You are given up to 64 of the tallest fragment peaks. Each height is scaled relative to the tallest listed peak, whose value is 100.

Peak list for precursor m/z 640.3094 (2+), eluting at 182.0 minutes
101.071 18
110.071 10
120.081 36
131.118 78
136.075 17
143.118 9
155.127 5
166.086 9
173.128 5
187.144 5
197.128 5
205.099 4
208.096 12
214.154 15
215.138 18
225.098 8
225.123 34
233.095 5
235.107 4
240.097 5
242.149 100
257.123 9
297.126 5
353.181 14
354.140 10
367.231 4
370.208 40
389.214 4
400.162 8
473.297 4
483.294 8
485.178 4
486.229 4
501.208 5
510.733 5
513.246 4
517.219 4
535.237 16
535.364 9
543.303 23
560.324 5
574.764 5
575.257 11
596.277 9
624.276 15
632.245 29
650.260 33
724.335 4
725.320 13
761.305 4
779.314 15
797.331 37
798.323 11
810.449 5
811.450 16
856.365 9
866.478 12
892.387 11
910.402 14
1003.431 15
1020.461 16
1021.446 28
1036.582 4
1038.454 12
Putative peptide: LQQLFN[Deamidated]HTMF
Chance of being right: 0.99
Elemental formula: C59H86N14O16S | Theoretical neutral mass: 1278.6067 Da | Precursor error: -1.9 ppm | Residues the ladder does not order: L1-Q2, H7-T8
What each peak is:
101.071 18 immonium Q
110.071 10 immonium H
120.081 36 immonium F
131.118 78 ?
136.075 17 ?
143.118 9 ?
155.127 5 ?
166.086 9 y1
173.128 5 ?
187.144 5 ?
197.128 5 ?
205.099 4 int(TM-CO)
208.096 12 ?
214.154 15 a2
215.138 18 ?
225.098 8 ?
225.123 34 b2-NH3
233.095 5 int(TM)
235.107 4 ?
240.097 5 ?
242.149 100 b2
257.123 9 int(QQ)
297.126 5 y2
353.181 14 b3-NH3
354.140 10 int(N[Deamidated]HT)
367.231 4 ?
370.208 40 b3
389.214 4 int(QLF)
400.162 8 int(FN[Deamidated]H)
473.297 4 ?
483.294 8 b4
485.178 4 int(N[Deamidated]HTM)
486.229 4 ?
501.208 5 int(FN[Deamidated]HT)
510.733 5 y8-H2O 2+
513.246 4 int(LFN[Deamidated]H)
517.219 4 y4-H2O
535.237 16 y4
535.364 9 ?
543.303 23 ?
560.324 5 ?
574.764 5 y9-H2O 2+
575.257 11 y9-NH3 2+
596.277 9 ?
624.276 15 ?
632.245 29 y5-H2O
650.260 33 y5
724.335 4 ?
725.320 13 ?
761.305 4 ?
779.314 15 y6-H2O
797.331 37 y6
798.323 11 ?
810.449 5 ?
811.450 16 ?
856.365 9 ?
866.478 12 ?
892.387 11 y7-H2O
910.402 14 y7
1003.431 15 ?
1020.461 16 y8-H2O
1021.446 28 y8-NH3
1036.582 4 ?
1038.454 12 y8

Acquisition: Sampled organism(s): Homo sapiens. Dissociation method: HCD.